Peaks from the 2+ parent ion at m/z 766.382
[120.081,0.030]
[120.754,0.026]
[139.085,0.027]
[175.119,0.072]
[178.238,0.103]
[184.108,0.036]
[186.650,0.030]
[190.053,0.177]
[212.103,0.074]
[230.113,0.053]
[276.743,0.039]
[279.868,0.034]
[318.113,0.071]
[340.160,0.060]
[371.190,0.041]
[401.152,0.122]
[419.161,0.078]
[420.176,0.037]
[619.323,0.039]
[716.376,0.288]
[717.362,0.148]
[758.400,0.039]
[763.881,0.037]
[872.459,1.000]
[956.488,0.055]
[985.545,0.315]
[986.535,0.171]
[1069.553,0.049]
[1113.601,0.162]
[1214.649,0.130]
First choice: (ac)-M(ox)QTQIGVGNELQR
Probability correct: 99%
Formula: C62H106N20O23S; Cleavages seen: 7 of 12; Residues whose order the peaks leave open: G6-V7, G8-Q12
Peak annotations:
| m/z | ion |
|---|---|
| 175.119 | y1 |
| 716.376 | y6 |
| 872.459 | y8 |
| 985.545 | y9 |
| 1113.601 | y10 |
| 1214.649 | y11 |
| 190.053 | b1 |
| 318.113 | b2 |
| 419.161 | b3 |
| 401.152 | b3-H2O |
| 212.103 | QT-H2O internal |
| 230.113 | QT internal |

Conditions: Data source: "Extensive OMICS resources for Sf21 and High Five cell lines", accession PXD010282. The study covers Spodoptera frugiperda and Trichoplusia ni. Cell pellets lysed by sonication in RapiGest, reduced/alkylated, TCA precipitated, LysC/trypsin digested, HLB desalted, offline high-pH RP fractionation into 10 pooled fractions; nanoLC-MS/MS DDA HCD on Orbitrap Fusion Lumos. Experimental condition: strain: High Five; material: cells; extract: tryptic peptides, high pH reversed-phase prefractionated; method: MaxQuant Andromeda peak list, HCD FTMS. Protease used: trypsin. These are deconvoluted peaks, so an ion of higher charge, the precursor included, can appear at its 1+ m/z.